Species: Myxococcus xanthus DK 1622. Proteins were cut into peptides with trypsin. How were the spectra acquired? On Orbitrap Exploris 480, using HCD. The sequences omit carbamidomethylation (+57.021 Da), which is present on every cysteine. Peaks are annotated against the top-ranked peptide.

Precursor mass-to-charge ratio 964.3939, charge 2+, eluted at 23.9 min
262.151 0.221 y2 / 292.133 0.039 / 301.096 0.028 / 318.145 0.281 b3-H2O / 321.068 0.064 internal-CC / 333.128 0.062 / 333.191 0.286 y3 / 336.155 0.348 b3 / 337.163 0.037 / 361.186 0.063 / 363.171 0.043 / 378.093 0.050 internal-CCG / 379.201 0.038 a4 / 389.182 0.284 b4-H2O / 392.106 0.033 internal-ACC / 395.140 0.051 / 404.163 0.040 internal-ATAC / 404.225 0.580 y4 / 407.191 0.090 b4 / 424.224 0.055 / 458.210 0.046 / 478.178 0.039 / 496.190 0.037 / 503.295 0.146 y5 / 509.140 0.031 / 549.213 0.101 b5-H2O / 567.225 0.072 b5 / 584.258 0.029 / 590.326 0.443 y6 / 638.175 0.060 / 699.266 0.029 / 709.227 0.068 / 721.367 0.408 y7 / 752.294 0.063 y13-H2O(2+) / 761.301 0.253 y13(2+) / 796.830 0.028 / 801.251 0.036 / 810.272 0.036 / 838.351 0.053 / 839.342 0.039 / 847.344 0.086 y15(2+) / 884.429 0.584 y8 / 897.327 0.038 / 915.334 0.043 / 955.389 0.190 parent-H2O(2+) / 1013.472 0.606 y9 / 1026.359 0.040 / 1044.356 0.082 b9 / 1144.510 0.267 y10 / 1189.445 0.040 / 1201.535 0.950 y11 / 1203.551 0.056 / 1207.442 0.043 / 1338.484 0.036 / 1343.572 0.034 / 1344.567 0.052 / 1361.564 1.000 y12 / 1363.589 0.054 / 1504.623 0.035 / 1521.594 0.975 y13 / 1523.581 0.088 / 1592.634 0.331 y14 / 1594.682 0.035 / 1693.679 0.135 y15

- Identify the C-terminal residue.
  The residue is arginine (R).

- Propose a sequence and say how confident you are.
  {"YATACCGMEYMSVAASR": "99%"}

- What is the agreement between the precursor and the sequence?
  The calculated value is m/z 964.3939, and the resulting error is 0.0 ppm.

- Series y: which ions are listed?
  y2, y3, y4, y5, y6, y7, y8, y9, y10, y11, y12, y13, y14 and y15.

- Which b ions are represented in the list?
  b3, b4, b5 and b9.

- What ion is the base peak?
  You are looking at y12 at m/z 1361.564, which corresponds to the last 12 residues (CGMEYMSVAASR), charge 1+.